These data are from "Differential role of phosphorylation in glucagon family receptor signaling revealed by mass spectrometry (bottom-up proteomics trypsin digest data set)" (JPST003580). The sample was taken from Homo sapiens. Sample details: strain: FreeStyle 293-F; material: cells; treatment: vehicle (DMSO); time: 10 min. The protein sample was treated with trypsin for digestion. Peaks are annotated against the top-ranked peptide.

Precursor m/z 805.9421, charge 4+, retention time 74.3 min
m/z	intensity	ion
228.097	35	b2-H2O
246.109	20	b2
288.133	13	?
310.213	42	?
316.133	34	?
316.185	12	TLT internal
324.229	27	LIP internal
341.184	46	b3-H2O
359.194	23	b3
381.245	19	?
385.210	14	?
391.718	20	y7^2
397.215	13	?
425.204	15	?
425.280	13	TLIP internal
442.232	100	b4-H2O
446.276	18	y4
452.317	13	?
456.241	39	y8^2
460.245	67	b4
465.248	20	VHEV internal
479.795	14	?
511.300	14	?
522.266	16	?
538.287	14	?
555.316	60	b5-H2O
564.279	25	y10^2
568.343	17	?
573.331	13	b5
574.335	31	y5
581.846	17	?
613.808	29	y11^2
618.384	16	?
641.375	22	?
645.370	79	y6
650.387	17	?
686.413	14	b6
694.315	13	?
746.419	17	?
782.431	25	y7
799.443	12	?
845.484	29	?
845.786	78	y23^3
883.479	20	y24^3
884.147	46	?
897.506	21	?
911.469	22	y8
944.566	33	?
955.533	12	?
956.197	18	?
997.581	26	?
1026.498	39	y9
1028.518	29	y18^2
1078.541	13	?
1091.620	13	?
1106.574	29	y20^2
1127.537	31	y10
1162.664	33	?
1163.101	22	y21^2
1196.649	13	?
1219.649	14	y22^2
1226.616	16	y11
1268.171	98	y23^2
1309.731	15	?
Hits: {"(cam)-STLTLIPLLGVHEVVFAFVTDEHAQGTLR": "75%"}
Neutral mass: 3219.739 Da